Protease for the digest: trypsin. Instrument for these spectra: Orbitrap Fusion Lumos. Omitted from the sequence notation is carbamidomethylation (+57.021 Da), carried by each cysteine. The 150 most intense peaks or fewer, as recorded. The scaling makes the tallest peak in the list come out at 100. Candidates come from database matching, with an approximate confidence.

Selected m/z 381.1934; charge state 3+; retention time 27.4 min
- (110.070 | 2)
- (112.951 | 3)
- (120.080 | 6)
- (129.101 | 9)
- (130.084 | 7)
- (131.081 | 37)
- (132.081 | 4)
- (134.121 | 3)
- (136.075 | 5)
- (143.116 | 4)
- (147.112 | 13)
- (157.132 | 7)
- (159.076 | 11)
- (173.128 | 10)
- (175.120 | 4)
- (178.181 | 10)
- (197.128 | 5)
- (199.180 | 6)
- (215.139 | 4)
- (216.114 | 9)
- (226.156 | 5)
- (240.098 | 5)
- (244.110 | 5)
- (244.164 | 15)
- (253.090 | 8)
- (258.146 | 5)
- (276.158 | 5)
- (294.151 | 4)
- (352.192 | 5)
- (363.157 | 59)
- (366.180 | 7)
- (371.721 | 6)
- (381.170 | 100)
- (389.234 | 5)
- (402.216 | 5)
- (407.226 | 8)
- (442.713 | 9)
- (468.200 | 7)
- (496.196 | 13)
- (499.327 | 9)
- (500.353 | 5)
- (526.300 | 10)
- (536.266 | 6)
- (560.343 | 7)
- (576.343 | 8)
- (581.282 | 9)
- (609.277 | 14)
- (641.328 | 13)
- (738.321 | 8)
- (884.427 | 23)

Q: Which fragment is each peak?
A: y1 at 147.112, y2 at 276.158, y3 at 389.234, y4 at 526.300, y5 at 641.328, y7 at 884.427, y7^2+ at 442.713, b2 at 159.076, b3 at 258.146, y1-18 at 129.101, y1-17 at 130.084, a2 at 131.081, internal DHI at 366.180, internal GWDH at 496.196, immonium H at 110.070

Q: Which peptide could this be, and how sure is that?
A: SAVGWDHIEK [firm, 99%]

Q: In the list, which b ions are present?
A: b2 and b3.

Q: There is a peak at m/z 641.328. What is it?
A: The ion y5 gives the peak at m/z 641.328; it corresponds to the last 5 residues (DHIEK), charge 1+.

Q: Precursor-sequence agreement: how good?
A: The calculated m/z comes out at 381.1927, for an error of +1.7 ppm.

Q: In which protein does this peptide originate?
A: Cortactin, isoform A (Cortactin, Q9VDF4), residues 173 to 182.